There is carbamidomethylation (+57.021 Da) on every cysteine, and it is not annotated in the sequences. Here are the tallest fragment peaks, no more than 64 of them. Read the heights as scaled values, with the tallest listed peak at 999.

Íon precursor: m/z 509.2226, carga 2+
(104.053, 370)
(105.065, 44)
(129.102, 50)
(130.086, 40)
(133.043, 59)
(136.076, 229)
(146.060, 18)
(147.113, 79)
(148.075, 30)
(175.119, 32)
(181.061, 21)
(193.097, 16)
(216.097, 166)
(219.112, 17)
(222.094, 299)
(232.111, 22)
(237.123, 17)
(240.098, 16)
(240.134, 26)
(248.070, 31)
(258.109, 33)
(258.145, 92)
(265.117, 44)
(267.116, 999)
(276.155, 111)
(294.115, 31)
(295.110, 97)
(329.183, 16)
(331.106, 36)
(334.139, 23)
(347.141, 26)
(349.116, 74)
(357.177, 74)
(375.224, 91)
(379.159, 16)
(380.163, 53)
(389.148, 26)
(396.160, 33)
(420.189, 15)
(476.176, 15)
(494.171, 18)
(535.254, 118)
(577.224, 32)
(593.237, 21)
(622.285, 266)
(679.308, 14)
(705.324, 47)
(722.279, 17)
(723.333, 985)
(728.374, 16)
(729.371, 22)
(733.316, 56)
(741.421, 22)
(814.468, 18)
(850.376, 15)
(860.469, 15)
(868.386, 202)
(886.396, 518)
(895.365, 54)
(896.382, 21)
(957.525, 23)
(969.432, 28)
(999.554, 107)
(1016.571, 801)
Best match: MYTSCVEK
Match confidence: secure, 99%
Competing matches: -
Elemental formula: C42H68N10O15S2; Calculated mass: 1016.4307 Da; Precursor mass error: -0.1 ppm; Backbone bonds with an ion: 7 of 7; Order not fixed by the main ion series: none
Marked peaks: 104.053 (immonium M) | 129.102 (y1-H2O) | 130.086 (y1-NH3) | 133.043 (immonium C(cam)) | 136.076 (immonium Y) | 147.113 (y1) | 237.123 (internal-YT-CO) | 248.070 (internal-SC) | 258.145 (y2-H2O) | 265.117 (internal-YT) | 267.116 (a2) | 276.155 (y2) | 295.110 (b2) | 331.106 (internal-TSC-H2O) | 347.141 (internal-SCV) | 349.116 (internal-TSC) | 375.224 (y3) | 389.148 (internal-CVE) | 396.160 (b3) | 476.176 (internal-SCVE) | 535.254 (y4) | 622.285 (y5) | 705.324 (y6-H2O) | 723.333 (y6) | 868.386 (y7-H2O) | 886.396 (y7)

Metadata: Recorded for this sample: material: cells. The peptides come from proteins digested with trypsin. The instrument was Orbitrap Fusion Lumos.